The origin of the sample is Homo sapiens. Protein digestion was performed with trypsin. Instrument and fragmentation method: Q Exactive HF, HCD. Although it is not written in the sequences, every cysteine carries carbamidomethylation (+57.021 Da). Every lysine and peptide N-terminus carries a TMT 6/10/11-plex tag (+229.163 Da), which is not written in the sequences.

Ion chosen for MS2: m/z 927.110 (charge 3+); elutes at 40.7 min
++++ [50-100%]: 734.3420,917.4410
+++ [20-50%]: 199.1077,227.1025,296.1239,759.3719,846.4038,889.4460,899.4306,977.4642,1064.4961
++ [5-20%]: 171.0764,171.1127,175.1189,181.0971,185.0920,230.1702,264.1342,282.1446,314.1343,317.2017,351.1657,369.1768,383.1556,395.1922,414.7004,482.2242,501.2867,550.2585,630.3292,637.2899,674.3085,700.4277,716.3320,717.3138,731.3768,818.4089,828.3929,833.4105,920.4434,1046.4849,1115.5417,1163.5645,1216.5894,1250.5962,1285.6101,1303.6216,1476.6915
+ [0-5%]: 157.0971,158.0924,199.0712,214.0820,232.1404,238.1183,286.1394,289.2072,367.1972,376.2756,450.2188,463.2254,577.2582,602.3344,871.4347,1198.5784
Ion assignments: 175.1189 = y1 +R, 232.1404 = y2 +G, 463.2254 = y5 +GSS, 550.2585 = y6 +S, 637.2899 = y7 +S, 734.3420 = y8 +P, 833.4105 = y9 +V, 920.4434 = y10 +S, 977.4642 = y11 +G, 1064.4961 = y12 +S, 1163.5645 = y13 +V, 1250.5962 = y14 +S, 1476.6915 = y16 +PE, 317.2017 = b1 +S, 501.2867 = b3 +PS, 630.3292 = b4 +E, 759.3719 = b5 +E, 846.4038 = b6 +S, 917.4410 = b7 +A, 1115.5417 = b9 +PT, 1216.5894 = b10 +T, 1303.6216 = b11 +S, 158.0924 = y1-NH3, 716.3320 = y8-H2O, 717.3138 = y8-NH3, 1046.4849 = y12-H2O, 828.3929 = b6-H2O, 899.4306 = b7-H2O, 1198.5784 = b10-H2O, 1285.6101 = b11-H2O, 289.2072 = a1, 602.3344 = a4, 731.3768 = a5, 818.4089 = a6, 889.4460 = a7, 157.0971 = internal PS-CO, 171.1127 = internal PT-CO, 181.0971 = internal PT-H2O, 185.0920 = internal PS, 199.1077 = internal PT, 227.1025 = internal PE, 286.1394 = internal TSP, 296.1239 = internal PSE-H2O, 314.1343 = internal PSE, 230.1702 = intact tag
Proposed peptide: SPSEESAPTTSPESVSGSVPSSGSSGR
Posterior probability: 0.99
Calculated monoisotopic mass: 2778.2994 Da
Intensity explained: 87%
Protein's organism: Homo sapiens
Order taken from the database: P2-S3, P8-T9, P12-E13, G23-S25